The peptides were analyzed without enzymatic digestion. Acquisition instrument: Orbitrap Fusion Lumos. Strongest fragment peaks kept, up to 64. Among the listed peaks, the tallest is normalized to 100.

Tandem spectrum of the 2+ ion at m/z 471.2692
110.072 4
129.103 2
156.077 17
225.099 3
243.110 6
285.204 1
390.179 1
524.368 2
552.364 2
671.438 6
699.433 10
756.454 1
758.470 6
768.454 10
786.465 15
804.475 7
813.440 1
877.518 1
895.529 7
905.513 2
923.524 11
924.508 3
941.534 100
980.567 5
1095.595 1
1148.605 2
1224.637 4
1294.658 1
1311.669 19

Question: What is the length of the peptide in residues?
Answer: 8 residues.

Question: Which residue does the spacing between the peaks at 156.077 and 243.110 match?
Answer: Between the peaks lies a gap of 87.033, matching serine (S), for which the residue mass is 87.032.

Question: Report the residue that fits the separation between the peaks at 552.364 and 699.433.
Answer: The gap equals 147.069 and corresponds to phenylalanine (F), which has a residue mass of 147.068.

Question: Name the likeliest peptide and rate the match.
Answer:
- KRGPLFSH [secure]

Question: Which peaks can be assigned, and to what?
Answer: y1 +H = 156.077, y2 +S = 243.110, y3 +F = 390.179, y7 = 813.440, b2 +KR = 285.204, b5 +GPL = 552.364, b6 +F = 699.433, b7 +S = 786.465, y2-H2O = 225.099, b7-H2O = 768.454, a5 = 524.368, a6 = 671.438, a7 = 758.470, parent = 941.534, imm H = 110.072

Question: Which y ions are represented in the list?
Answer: y1, y2, y3 and y7.

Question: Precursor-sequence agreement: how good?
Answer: Calculated m/z: 471.2694; error: -0.5 ppm.

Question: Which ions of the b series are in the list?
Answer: b2, b5, b6 and b7.